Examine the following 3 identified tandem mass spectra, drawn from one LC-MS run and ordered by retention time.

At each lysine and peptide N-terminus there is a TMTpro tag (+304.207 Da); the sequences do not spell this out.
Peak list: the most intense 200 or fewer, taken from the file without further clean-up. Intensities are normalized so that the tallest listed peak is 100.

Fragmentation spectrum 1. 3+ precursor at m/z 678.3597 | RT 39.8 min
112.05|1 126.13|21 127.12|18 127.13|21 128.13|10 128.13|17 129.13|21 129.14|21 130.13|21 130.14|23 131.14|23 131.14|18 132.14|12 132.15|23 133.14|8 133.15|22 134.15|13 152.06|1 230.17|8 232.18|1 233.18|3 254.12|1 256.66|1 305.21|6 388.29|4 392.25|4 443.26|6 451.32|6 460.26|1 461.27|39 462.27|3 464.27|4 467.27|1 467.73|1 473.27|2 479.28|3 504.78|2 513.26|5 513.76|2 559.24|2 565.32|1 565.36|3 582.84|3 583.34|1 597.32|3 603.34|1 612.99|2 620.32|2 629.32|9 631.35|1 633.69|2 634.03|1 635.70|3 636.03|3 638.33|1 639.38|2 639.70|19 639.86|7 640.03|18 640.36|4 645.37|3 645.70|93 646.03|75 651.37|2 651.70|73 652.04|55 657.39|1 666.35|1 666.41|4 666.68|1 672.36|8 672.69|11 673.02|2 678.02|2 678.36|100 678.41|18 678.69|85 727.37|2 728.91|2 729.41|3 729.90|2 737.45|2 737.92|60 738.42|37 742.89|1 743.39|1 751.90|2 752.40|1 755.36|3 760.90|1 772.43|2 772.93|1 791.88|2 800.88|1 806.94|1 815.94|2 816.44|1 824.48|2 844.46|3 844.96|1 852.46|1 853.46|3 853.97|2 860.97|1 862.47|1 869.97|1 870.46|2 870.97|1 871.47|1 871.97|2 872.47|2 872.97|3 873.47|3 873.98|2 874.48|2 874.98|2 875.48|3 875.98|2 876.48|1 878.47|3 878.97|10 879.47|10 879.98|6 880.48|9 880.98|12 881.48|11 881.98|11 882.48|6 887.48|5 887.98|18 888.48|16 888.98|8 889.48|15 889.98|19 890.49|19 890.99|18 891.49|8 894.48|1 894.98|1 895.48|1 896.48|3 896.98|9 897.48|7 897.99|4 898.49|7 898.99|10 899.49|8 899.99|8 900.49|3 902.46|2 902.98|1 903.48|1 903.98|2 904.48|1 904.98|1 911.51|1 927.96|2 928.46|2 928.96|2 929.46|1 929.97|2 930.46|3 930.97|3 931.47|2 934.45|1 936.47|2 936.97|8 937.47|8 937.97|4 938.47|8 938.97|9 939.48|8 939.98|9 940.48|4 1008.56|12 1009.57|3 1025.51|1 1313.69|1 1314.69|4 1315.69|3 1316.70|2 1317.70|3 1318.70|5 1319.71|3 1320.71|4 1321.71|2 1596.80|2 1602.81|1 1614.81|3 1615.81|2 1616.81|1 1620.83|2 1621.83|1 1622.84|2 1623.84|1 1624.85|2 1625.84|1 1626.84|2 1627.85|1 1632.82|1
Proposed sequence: SS(+79.97)PVNRPSSATNK
Probability correct: 99%
PTMs: phosphorylation on S2 | Calculated mass: 2032.0600 Da | Neutral mass: 2032.057 Da
Ions assigned:
451.32,y1
565.36,y2
666.41,y3
737.45,y4
824.48,y5
911.51,y6
1008.56,y7
504.78,y7 2+
582.84,y8 2+
639.86,y9 2+
737.92,y11 2+
392.25,b1
559.24,b2
755.36,b4
1025.51,b6
513.26,b6 2+
791.88,b12 2+
894.48,y6-NH3
631.35,y9-NH3 2+
728.91,y11-H2O 2+
729.41,y11-NH3 2+
772.43,y12-H3PO4 2+
461.27,b2-H3PO4
657.39,b4-H3PO4
464.27,b6-H3PO4 2+
742.89,b12-H3PO4 2+
727.37,a4
645.70,p-H3PO4 3+
672.36,p-H2O 3+
678.36,p 3+
467.27,internal PVNR
305.21,cleaved tag
126.13,reporter ion
127.12,reporter ion
127.13,reporter ion
128.13,reporter ion
128.13,reporter ion
129.13,reporter ion
129.14,reporter ion
130.13,reporter ion
130.14,reporter ion
131.14,reporter ion
131.14,reporter ion
132.14,reporter ion
132.15,reporter ion
133.14,reporter ion
133.15,reporter ion
134.15,reporter ion
462.27,b2-H3PO4 isotope
513.76,b6 2+ isotope
583.34,y8 2+ isotope
640.36,y9 2+ isotope
646.03,p-H3PO4 3+ isotope
672.69,p-H2O 3+ isotope
673.02,p-H2O 3+ 2nd isotope
678.69,p 3+ isotope
729.90,y11-NH3 2+ isotope
738.42,y11 2+ isotope
743.39,b12-H3PO4 2+ isotope
772.93,y12-H3PO4 2+ isotope
895.48,y6-NH3 isotope
1009.57,y7 isotope

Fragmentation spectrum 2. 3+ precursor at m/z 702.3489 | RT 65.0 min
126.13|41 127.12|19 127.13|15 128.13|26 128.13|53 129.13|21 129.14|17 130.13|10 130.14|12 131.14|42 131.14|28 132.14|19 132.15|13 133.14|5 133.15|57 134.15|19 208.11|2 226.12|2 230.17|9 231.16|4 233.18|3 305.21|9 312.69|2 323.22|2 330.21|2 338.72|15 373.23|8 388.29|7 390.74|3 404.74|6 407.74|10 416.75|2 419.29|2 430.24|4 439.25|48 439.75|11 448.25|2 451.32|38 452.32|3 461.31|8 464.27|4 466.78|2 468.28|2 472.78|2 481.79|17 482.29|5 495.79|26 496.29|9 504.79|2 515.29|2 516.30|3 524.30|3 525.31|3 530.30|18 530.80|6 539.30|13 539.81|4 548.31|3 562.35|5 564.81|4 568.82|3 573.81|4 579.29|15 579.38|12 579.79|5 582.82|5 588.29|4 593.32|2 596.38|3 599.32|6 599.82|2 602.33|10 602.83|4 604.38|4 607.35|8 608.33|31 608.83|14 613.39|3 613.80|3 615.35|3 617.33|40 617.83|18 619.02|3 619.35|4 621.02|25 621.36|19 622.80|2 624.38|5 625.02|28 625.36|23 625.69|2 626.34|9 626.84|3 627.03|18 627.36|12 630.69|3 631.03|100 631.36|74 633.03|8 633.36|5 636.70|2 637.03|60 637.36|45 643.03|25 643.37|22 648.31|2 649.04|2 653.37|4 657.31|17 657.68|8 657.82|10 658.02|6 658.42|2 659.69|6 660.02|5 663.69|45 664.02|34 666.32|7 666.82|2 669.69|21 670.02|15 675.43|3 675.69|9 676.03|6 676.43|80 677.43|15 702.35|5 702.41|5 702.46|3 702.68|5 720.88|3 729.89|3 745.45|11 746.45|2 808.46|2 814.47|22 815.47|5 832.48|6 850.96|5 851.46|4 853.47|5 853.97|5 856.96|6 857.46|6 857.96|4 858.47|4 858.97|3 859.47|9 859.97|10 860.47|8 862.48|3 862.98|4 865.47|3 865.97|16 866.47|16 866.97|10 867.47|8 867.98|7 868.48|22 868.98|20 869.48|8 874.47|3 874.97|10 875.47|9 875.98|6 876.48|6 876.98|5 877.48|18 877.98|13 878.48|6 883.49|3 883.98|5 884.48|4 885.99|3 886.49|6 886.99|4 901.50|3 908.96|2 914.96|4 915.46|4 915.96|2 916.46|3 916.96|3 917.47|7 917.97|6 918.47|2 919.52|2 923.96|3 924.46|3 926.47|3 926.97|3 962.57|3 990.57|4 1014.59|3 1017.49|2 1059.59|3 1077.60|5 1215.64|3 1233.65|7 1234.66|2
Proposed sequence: RYPSS(+79.97)ISSS(+79.97)PQK
Probability correct: 98%
PTMs: phosphorylation on S5 and phosphorylation on S9 | Calculated mass: 2104.0252 Da | Neutral mass: 2104.025 Da
Ions assigned:
451.32,y1
579.38,y2
676.43,y3
338.72,y3 2+
1017.49,y6
461.31,b1
231.16,b1 2+
624.38,b2
312.69,b2 2+
808.46,b4
404.74,b4 2+
588.29,b7 2+
562.35,y2-NH3
658.42,y3-H2O
330.21,y3-NH3 2+
745.45,y4-H3PO4
373.23,y4-H3PO4 2+
832.48,y5-H3PO4
416.75,y5-H3PO4 2+
919.52,y6-H3PO4
607.35,b2-NH3
877.48,b5-H3PO4
439.25,b5-H3PO4 2+
990.57,b6-H3PO4
495.79,b6-H3PO4 2+
1077.60,b7-H3PO4
539.30,b7-H3PO4 2+
579.29,b7-H2O 2+
582.82,b8-H3PO4 2+
622.80,b8-H2O 2+
666.32,b9-H3PO4 2+
596.38,a2
669.69,p-H3PO4 3+
702.35,p 3+
305.21,cleaved tag
126.13,reporter ion
127.12,reporter ion
127.13,reporter ion
128.13,reporter ion
128.13,reporter ion
129.13,reporter ion
129.14,reporter ion
130.13,reporter ion
130.14,reporter ion
131.14,reporter ion
131.14,reporter ion
132.14,reporter ion
132.15,reporter ion
133.14,reporter ion
133.15,reporter ion
134.15,reporter ion
439.75,b5-H3PO4 2+ isotope
452.32,y1 isotope
496.29,b6-H3PO4 2+ isotope
539.81,b7-H3PO4 2+ isotope
579.79,b7-H2O 2+ isotope
666.82,b9-H3PO4 2+ isotope
670.02,p-H3PO4 3+ isotope
677.43,y3 isotope
702.68,p 3+ isotope
746.45,y4-H3PO4 isotope
878.48,b5-H3PO4 isotope

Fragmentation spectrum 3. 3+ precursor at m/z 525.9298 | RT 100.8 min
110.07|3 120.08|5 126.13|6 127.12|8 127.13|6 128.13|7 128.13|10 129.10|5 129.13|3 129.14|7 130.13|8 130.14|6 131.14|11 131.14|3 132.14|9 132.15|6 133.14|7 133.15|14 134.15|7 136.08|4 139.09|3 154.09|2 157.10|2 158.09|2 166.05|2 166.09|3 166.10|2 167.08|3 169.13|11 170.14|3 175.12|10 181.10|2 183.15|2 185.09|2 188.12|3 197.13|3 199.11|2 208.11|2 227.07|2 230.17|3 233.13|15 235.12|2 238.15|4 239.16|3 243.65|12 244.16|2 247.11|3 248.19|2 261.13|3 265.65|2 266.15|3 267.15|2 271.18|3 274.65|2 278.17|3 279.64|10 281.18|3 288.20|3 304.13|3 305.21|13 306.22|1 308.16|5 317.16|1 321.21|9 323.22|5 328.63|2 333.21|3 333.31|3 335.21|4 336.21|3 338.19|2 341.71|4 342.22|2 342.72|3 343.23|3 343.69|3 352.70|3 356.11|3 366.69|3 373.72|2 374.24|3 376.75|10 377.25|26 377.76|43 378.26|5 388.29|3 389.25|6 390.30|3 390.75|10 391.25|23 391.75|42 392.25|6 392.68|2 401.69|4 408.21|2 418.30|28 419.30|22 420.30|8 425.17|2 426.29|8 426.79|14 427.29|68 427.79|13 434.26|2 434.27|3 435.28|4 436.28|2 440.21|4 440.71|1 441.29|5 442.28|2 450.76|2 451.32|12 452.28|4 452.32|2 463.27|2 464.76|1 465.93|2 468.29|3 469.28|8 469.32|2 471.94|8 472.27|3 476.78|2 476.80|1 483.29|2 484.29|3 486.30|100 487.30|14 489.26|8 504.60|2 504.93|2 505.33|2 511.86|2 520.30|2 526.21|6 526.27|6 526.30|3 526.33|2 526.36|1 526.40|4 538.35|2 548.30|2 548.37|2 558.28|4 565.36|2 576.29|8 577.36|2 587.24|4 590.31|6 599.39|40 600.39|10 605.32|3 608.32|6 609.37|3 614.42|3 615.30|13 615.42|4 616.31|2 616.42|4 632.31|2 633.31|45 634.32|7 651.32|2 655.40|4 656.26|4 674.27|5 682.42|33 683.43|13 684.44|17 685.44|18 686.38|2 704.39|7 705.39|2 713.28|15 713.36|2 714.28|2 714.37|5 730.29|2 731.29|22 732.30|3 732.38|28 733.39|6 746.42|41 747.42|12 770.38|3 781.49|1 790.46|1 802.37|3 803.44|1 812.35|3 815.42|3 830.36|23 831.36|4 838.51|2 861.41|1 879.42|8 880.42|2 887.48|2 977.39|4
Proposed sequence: S(+79.97)DSGVM(+15.99)LPTLR
Probability correct: 98%
PTMs: phosphorylation on S1 and oxidation on M6 | Calculated mass: 1574.7700 Da | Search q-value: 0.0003 | Neutral mass: 1574.768 Da
Ions assigned:
175.12,y1
288.20,y2
389.25,y3
486.30,y4
243.65,y4 2+
599.39,y5
746.42,y6
373.72,y6 2+
587.24,b2
674.27,b3
731.29,b4
830.36,b5
977.39,b6
158.09,y1-NH3
271.18,y2-NH3
468.29,y4-H2O
469.28,y4-NH3
682.42,y6-CH4SO
341.71,y6-CH4SO 2+
781.49,y7-CH4SO
838.51,y8-CH4SO
489.26,b2-H3PO4
576.29,b3-H3PO4
656.26,b3-H2O
633.31,b4-H3PO4
713.28,b4-H2O
732.38,b5-H3PO4
812.35,b5-H2O
879.42,b6-H3PO4
802.37,a5
504.60,p-CH4SO 3+
304.13,internal GVM(+15.99)
305.21,cleaved tag
126.13,reporter ion
127.12,reporter ion
127.13,reporter ion
128.13,reporter ion
128.13,reporter ion
129.13,reporter ion
129.14,reporter ion
130.13,reporter ion
130.14,reporter ion
131.14,reporter ion
131.14,reporter ion
132.14,reporter ion
132.15,reporter ion
133.14,reporter ion
133.15,reporter ion
134.15,reporter ion
244.16,y4 2+ isotope
306.22,cleaved tag isotope
342.22,y6-CH4SO 2+ isotope
487.30,y4 isotope
504.93,p-CH4SO 3+ isotope
600.39,y5 isotope
634.32,b4-H3PO4 isotope
683.43,y6-CH4SO isotope
714.28,b4-H2O isotope
732.30,b4 isotope
733.39,b5-H3PO4 isotope
747.42,y6 isotope
831.36,b5 isotope
880.42,b6-H3PO4 isotope

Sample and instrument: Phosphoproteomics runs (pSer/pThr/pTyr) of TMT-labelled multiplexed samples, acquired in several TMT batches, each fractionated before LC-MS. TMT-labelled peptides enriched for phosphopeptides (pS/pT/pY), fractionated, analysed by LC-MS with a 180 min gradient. The sample: fraction: 1. Proteolysis was carried out with trypsin. How were the ions fragmented? By HCD.